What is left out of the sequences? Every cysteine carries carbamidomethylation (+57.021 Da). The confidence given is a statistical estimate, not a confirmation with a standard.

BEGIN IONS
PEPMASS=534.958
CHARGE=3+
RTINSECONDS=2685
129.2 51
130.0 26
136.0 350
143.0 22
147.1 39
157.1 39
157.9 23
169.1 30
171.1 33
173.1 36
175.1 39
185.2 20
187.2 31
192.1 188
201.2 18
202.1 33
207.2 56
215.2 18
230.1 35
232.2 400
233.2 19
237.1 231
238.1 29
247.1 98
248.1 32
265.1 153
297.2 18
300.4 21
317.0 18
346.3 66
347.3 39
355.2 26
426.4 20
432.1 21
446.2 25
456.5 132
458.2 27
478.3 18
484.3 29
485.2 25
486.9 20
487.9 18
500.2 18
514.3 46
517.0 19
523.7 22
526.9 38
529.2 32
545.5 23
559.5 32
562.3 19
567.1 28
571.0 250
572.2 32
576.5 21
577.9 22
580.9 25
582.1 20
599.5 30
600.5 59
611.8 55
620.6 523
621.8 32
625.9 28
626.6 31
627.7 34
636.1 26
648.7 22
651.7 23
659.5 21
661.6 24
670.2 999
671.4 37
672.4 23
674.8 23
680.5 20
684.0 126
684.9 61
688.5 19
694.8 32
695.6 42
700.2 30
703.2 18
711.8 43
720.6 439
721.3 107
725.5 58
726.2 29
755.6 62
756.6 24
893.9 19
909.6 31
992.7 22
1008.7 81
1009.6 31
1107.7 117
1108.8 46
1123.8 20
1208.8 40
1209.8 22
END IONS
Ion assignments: 175.1 [y1 +R] | 232.2 [y2 +G] | 446.2 [y4 +VD] | 456.5 [y8²⁺] | 571.0 [y10²⁺ +ND] | 620.6 [y11²⁺ +V] | 670.2 [y12²⁺ +V] | 720.6 [y13²⁺ +T] | 265.1 [b2 +YT] | 1008.7 [y9-H2O] | 247.1 [b2-H2O] | 237.1 [a2] | 136.0 [immonium Y] | 1009.6 [y9-H2O isotope]
Best candidate: YTVVNDRPVLVDGR (confidence 0.99)
Mods: none
Formula: C70H115N21O22
Monoisotopic mass: 1601.8526 Da
Share of listed intensity explained: 56%
Bonds covered: 8 of 13
Source protein: DUF1236 domain-containing protein (BK022_06895, A0A1S1P7H2)
Protein's organism: Methylorubrum extorquens
Observed mass: 1601.852 Da
Residues the ladder does not order: N5-D6, R7-L10, V11-D12

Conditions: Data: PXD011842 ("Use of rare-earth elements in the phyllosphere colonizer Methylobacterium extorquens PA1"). The sample is from Methylorubrum extorquens PA1. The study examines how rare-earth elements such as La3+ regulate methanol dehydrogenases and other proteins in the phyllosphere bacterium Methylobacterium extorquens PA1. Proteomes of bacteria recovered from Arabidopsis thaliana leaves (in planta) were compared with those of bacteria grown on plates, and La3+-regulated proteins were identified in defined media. Conditions of this sample: strain: PA1; material: bacterial cells. Enzymatic digestion was performed using trypsin. Acquisition: HCD on Orbitrap Fusion. Fragment m/z values are accurate only to about 0.5.